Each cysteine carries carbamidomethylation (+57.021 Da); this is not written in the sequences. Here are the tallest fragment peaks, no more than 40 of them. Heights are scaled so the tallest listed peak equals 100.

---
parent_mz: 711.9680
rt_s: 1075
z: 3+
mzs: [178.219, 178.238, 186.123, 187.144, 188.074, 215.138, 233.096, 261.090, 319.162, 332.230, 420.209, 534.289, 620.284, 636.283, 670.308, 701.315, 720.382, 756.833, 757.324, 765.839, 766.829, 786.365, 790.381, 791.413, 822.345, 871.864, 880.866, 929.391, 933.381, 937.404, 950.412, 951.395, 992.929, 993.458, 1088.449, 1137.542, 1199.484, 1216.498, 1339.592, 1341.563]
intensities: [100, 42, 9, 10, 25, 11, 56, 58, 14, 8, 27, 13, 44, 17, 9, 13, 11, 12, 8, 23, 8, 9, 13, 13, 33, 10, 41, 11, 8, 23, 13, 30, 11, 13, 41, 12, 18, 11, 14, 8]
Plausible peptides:
1) MEIDDEGKQHEGESETGDK - near certain
Modifications: none
Molecular formula: C84H132N24O39S
Monoisotopic mass: 2132.8804 Da
Mass error: +0.8 ppm
Share of listed intensity explained: 54%
Observed mass: 2132.882 Da
Order not shown by the fragments: M1-E2, G7-K8, G12-E13, S14-E15, G17-K19
Marked peaks: 319.16 = y3; 420.21 = y4; 636.28 = y6; 822.35 = y8; 951.40 = y9; 1088.45 = y10; 1216.50 = y11; 701.32 = y13^2+; 765.84 = y14^2+; 880.87 = y16^2+; 937.40 = y17^2+; 261.09 = b2; 933.38 = y9-H2O; 1199.48 = y11-NH3; 756.83 = y14-H2O^2+; 757.32 = y14-NH3^2+; 871.86 = y16-H2O^2+; 992.93 = y18-H2O^2+; 233.10 = a2; 186.12 = GK internal

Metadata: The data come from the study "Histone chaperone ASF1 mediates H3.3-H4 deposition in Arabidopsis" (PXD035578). Taxon: Arabidopsis thaliana. The study asks whether the Arabidopsis histone chaperone ASF1 works with the HIRA (H3.3) or CAF-1 (H3.1) deposition pathway. Immunoprecipitation-mass spectrometry of tagged ASF1A and ASF1B from inflorescences identified interacting proteins, alongside genetic, chromatin and transcriptomic analyses of asf1 mutants. Conditions of this sample: strain: Col-0; method: IP-MS, 140 min gradient, Orbitrap. enzyme=trypsin. The spectra were recorded with HCD fragmentation.